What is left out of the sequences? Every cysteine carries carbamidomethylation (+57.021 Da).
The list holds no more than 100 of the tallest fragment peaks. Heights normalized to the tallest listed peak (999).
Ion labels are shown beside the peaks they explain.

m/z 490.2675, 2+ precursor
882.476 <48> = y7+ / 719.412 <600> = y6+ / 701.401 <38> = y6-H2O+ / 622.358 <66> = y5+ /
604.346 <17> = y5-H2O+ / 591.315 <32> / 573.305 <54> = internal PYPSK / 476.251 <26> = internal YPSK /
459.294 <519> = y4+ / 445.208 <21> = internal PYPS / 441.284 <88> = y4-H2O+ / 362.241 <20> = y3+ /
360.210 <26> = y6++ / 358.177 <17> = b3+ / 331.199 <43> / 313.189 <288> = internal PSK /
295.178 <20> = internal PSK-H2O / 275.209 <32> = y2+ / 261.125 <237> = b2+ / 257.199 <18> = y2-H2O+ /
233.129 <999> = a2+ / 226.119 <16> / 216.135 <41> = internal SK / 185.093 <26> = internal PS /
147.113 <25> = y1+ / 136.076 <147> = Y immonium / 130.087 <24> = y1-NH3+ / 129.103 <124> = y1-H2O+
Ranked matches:
- PYPYPSKK (99%)
Monoisotopic mass: 978.5175 Da; Precursor error: +3.0 ppm; Explained intensity: 97%; Protein: Thioredoxin-related transmembrane protein 1 (TMX1, Q9H3N1); Measured neutral mass: 978.520 Da

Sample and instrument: The sample was sourced from Homo sapiens. Frag. method: HCD.